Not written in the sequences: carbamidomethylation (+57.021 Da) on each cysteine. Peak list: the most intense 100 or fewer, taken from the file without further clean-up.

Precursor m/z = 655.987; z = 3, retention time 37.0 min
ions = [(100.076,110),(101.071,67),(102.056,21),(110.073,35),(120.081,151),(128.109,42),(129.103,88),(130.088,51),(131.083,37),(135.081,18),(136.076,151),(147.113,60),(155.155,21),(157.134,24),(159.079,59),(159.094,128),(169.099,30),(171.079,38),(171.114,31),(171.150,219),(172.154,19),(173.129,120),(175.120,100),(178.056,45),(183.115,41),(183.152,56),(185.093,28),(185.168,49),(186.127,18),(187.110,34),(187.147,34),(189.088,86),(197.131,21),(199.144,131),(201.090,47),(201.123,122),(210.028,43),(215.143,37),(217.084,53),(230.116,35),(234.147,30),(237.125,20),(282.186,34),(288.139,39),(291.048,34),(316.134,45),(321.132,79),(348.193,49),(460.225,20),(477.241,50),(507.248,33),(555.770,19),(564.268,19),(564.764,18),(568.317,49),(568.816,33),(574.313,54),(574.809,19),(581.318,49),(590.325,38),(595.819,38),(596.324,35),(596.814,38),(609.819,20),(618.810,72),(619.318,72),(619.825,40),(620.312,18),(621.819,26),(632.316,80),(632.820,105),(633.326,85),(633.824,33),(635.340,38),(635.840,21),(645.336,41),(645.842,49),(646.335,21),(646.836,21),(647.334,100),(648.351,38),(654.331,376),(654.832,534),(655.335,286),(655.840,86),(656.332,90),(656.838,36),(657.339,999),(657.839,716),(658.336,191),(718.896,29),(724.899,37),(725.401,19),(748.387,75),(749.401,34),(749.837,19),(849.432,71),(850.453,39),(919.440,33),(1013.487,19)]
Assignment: VTWEVDGTTQTTGIENSK (confidence 99%)
Formula: C83H132N22O33; Calculated mass: 1964.9327 Da; Share of listed intensity explained: 17%; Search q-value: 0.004; Precursor neutral mass: 1964.939 Da; Cleavage: one end was not made by the enzyme; Stretches of unproven order: V1-T2, W3-D6, G7-Q10
Fragment assignments:
imm(Q) 101.071
imm(E) 102.056
y1-18 129.103
y1-17 130.088
y1 147.113
imm(W) 159.094
a2 173.129
b2-18 183.115
b2 201.123
y4-18^2+ 230.116
y2 234.147
y3 348.193
y4 477.241
y5 590.325
y12^2+ 618.810
y12^2+ isotope 619.318
y12^2+ 2nd isotope 619.825
y6 647.334
y7 748.387
y8 849.432

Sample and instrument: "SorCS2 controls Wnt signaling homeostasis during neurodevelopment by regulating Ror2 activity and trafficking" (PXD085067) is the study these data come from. The biological source of the sample is Mus musculus. The study asks which proteins interact with the noncanonical Wnt receptor Ror2, and how this changes after Wnt5a stimulation, to find regulators of Wnt signaling homeostasis in neurodevelopment. Ror2 was immunoprecipitated from mouse material treated with vehicle or Wnt5a for 2 h, with IgG immunoprecipitation as control. Each gel lane was split into two MS runs. For digestion, trypsin was used.